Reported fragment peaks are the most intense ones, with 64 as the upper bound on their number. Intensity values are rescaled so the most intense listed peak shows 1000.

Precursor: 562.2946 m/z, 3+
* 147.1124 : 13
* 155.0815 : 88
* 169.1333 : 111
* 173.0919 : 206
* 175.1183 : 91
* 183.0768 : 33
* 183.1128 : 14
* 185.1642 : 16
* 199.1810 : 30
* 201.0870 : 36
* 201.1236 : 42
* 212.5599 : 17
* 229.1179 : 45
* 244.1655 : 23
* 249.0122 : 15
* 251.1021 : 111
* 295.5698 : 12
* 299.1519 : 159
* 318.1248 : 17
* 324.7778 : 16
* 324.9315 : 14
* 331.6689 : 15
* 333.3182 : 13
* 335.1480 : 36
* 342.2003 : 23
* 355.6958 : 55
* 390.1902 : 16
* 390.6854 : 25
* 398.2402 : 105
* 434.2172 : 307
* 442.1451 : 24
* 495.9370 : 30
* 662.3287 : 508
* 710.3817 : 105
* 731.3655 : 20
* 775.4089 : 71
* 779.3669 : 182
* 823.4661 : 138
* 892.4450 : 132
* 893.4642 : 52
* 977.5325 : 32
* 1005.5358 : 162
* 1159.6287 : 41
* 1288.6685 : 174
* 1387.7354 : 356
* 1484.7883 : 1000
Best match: EAPVERDLLVEVC(cam)R - very high
Modifications: carbamidomethylation on C13
Formula: C71H121N21O24S
Theoretical neutral mass: 1683.8614 Da
Precursor mass error: +0.3 ppm
Matched intensity: 76%
Bond coverage: 9 of 13
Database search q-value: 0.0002
Protein match: T-complex protein 1 subunit zeta (cct-6, P46550)
Organism: Caenorhabditis elegans
Fragment matches:
1484.79 y12
662.33 y5
1387.74 y11
434.22 y3
173.09 a2
779.37 b7-H2O
1288.67 y10
1005.54 b9-H2O
892.45 b8-H2O
710.38 internal PVERDL
175.12 y1
775.41 y6
229.12 internal VE
201.12 internal VE-CO
1159.63 y9
201.09 b2
335.15 y2
183.08 b2-H2O
342.20 internal DLL
318.12 y2-NH3
390.19 b7-H2O^2
331.67 y5^2

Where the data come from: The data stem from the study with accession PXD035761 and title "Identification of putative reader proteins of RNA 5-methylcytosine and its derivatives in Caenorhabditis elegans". Biological source: Caenorhabditis elegans. Sample conditions: material: whole worm lysate, RNA bait pulldown; time: gravid adult; medium: NGM plates with E. coli HB101. Proteins were subjected to digestion with trypsin. Mass spectrometer used: Q Exactive. Fragment m/z values are singly charged equivalents where a charge could be assigned, and as recorded otherwise.